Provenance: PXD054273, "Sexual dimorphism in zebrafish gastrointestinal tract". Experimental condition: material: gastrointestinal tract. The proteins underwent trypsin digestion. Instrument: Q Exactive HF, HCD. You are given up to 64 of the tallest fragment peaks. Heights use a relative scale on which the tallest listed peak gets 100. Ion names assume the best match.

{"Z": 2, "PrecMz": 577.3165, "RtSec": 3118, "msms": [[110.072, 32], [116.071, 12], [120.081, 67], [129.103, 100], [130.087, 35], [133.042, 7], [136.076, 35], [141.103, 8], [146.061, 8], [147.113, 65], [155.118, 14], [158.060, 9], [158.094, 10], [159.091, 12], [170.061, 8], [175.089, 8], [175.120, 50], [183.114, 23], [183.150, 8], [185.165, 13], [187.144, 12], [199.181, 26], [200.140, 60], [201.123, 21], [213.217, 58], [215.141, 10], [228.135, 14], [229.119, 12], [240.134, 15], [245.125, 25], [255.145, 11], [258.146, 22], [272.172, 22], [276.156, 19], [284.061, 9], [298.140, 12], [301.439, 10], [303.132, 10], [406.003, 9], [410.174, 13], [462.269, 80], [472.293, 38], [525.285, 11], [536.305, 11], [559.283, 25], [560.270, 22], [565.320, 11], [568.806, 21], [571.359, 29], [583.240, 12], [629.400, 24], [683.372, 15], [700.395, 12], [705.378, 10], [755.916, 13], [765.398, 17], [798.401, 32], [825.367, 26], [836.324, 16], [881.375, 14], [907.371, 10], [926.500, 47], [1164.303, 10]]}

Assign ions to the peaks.
147.113 → y1
276.156 → y2
536.305 → y4
683.372 → y5
798.401 → y6
926.500 → y7
228.135 → b2
765.398 → b6
129.103 → y1-H2O
130.087 → y1-NH3
258.146 → y2-H2O
200.140 → a2
568.806 → prec-NH3²⁺
410.174 → internal DFF
120.081 → imm F

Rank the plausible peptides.
NLKDFFIEK
Match confidence: 99%

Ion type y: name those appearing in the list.
y1, y2, y4, y5, y6 and y7.

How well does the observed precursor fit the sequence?
That is an error of +0.5 ppm, since the calculated m/z is 577.3162.

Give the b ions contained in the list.
b2 and b6.

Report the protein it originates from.
Transmembrane emp24 domain-containing protein 11 (si:ch211-255i20.3, A0AA52L0I9), residues 209 to 217.